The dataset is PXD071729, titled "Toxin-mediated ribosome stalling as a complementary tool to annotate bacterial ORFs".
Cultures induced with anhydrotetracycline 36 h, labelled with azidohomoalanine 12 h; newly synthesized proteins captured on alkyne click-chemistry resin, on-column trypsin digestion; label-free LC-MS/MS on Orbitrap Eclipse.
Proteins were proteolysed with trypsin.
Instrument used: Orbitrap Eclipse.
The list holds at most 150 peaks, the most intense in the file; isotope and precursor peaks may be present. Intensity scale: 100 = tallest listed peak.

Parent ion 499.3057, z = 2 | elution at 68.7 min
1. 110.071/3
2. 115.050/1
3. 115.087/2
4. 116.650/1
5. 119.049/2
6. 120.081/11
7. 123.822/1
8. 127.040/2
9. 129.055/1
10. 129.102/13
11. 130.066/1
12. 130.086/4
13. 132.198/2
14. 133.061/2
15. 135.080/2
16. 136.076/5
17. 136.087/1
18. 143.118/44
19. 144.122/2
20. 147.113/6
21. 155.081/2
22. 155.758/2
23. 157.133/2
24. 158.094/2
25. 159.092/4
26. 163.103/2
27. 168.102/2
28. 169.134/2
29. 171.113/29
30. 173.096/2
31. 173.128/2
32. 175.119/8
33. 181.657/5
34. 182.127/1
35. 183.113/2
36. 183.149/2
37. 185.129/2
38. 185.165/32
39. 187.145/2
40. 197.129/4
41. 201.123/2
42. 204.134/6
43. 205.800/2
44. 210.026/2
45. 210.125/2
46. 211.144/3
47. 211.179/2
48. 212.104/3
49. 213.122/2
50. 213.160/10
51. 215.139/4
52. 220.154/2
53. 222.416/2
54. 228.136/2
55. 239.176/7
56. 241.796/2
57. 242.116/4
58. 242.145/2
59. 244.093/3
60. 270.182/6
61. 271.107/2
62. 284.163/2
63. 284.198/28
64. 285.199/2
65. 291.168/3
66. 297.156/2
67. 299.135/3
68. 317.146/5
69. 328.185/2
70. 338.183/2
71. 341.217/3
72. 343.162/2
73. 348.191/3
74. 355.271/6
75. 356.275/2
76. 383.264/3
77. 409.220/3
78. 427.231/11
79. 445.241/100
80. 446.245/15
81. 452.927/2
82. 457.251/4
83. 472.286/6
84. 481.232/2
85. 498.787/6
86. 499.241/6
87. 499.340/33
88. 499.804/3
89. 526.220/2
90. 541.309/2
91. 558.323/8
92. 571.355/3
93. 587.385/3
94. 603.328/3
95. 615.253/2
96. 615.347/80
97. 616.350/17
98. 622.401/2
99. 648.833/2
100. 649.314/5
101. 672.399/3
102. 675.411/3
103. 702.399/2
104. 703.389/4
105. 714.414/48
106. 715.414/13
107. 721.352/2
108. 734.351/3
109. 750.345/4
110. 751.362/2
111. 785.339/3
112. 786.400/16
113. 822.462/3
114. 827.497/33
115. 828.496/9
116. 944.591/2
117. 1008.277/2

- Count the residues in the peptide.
  11 residues long.

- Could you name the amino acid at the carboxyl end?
  K, that is, lysine.

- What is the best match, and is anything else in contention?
  AVLVGLPGSGK
Probability: 99%

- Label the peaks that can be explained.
  y1-H2O+ = 129.102 | y1-NH3+ = 130.086 | a2+ = 143.118 | a2+ 13C = 144.122 | y1+ = 147.113 | int. PG = 155.081 | b2+ = 171.113 | int. LP-CO = 183.149 | int. VL-CO = 185.165 | y2+ = 204.134 | int. LP = 211.144 | int. VL = 213.160 | int. PGS = 242.116 | int. LVG = 270.182 | b3+ = 284.198 | b3+ 13C = 285.199 | y3+ = 291.168 | int. PGSG = 299.135 | y4+ = 348.191 | a4+ = 355.271 | a4+ 13C = 356.275 | b4+ = 383.264 | y5-H2O+ = 427.231 | y5+ = 445.241 | y5+ 13C = 446.245 | y6+ = 558.323 | y7+ = 615.347 | y7+ 13C = 616.350 | y8+ = 714.414 | y8+ 13C = 715.414 | y9+ = 827.497 | y9+ 13C = 828.496

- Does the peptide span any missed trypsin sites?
  No.

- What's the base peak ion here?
  Assignment for m/z 445.241: y5+, i.e. the last 5 residues (PGSGK), charge 1+.